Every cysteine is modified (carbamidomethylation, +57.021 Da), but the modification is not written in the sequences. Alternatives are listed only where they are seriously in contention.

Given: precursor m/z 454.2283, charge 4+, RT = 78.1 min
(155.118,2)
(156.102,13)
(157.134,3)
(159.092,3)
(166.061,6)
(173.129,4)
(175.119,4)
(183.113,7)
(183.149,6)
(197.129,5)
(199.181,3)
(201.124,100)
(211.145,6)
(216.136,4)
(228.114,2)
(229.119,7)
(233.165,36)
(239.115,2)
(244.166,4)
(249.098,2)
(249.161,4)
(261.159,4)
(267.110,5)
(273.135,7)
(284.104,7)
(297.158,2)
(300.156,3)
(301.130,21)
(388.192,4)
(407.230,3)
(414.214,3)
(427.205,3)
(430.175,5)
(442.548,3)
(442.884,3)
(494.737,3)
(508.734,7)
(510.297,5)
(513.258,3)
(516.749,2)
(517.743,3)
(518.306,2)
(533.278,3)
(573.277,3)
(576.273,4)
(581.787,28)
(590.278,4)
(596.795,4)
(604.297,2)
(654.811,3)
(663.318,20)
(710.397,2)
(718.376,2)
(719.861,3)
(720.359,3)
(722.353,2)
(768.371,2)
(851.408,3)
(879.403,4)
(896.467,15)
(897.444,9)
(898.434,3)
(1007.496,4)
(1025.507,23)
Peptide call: DIFIYHEGERFPYK - 0.99
Modifications: none; Precursor mass error: +0.3 ppm; Explained intensity: 67%; Cleavages seen: 8 of 13; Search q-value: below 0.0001; Protein's organism: Bombyx mori; Observed mass: 1812.884 Da
Ions assigned: y3 at 407.230; y5 at 710.397; y7 at 896.467; y8 at 1025.507; y8++ at 513.258; y9++ at 581.787; y9+++ at 388.192; y10++ at 663.318; y10+++ at 442.548; y11++ at 719.861; b2 at 229.119; y8-H2O at 1007.496; y9-NH3++ at 573.277; y10-NH3++ at 654.811; a2 at 201.124; int. IF-CO at 233.165; int. HE-CO at 239.115; int. HE-H2O at 249.098; int. IF at 261.159; int. HE at 267.110; int. YH-CO at 273.135; int. YH at 301.130; int. IYH at 414.214; int. YHE at 430.175; y10+++ isotope at 442.884; y11++ isotope at 720.359

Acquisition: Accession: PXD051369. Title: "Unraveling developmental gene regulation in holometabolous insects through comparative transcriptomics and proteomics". This sample is of Bombyx mori origin. Conditions of this sample: material: whole animal; time: pupa, day 3 post-pupation; stage: pupa. Cleaved with trypsin. Spectra from Orbitrap Exploris 480, fragmentation method HCD.